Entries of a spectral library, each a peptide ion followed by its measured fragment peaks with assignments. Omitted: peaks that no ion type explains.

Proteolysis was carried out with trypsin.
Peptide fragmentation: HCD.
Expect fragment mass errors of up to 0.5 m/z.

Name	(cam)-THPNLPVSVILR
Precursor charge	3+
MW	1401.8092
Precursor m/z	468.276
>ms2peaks
158.1: 5 "y1-NH3", 159.1: 19 "b1", 175.1: 25 "y1", 197.1: 5 "b3++", 201.1: 10 "y3++"
271.1: 14 "y2-NH3", 278.1: 4 "b2-H2O", 288.1: 17 "y2", 296.1: 74 "b2", 401.3: 27 "y3"
402.1: 4 "y3 M+1", 500.4: 11 "y4", 507.2: 36 "b4", 508.2: 5 "b4 M+1", 569.3: 5 "y5-H2O"
587.3: 100 "y5", 588.3: 18 "y5 M+1", 602.3: 4 "b5-H2O", 620.3: 58 "b5", 686.5: 24 "y6"
687.4: 6 "y6 M+1", 783.4: 18 "y7"
END
Confidence: 0.85